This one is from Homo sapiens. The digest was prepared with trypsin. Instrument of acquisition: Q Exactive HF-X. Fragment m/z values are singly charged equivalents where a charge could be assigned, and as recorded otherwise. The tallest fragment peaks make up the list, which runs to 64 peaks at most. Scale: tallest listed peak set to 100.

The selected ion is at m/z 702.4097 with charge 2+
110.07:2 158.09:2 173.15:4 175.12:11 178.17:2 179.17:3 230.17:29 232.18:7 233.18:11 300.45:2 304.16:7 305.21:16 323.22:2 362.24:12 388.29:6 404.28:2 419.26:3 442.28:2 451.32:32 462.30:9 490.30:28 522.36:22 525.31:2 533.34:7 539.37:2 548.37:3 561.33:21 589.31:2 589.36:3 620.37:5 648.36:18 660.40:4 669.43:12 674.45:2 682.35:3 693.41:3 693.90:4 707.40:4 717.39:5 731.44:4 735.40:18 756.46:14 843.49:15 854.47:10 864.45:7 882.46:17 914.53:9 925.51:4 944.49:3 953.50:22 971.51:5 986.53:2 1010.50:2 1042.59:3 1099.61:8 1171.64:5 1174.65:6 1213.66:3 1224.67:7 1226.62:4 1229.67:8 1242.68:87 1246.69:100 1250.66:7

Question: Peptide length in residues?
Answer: Number of residues: 8.

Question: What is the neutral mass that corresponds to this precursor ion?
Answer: 1402.805 Da. Working: subtract the proton mass 1.00728 from the m/z, then multiply by 2.

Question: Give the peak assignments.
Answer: 305.21: cleaved tag, 362.24: b1, 451.32: y1, 462.30: a2, 490.30: b2, 522.36: y2, 533.34: a3, 561.33: b3, 620.37: a4, 648.36: b4, 669.43: y3, 693.41: precursor-H2O²⁺, 693.90: precursor-NH3²⁺, 707.40: a5, 717.39: b5-H2O, 735.40: b5, 756.46: y4, 843.49: y5, 854.47: a6, 864.45: b6-H2O, 882.46: b6, 914.53: y6, 925.51: a7, 953.50: b7, 1042.59: y7

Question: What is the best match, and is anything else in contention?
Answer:
1) (+304.21)-GQASSFAK(+304.21) - confident

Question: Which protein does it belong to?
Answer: Myomesin-3 (MYOM3, Q5VTT5), residues 237 to 244.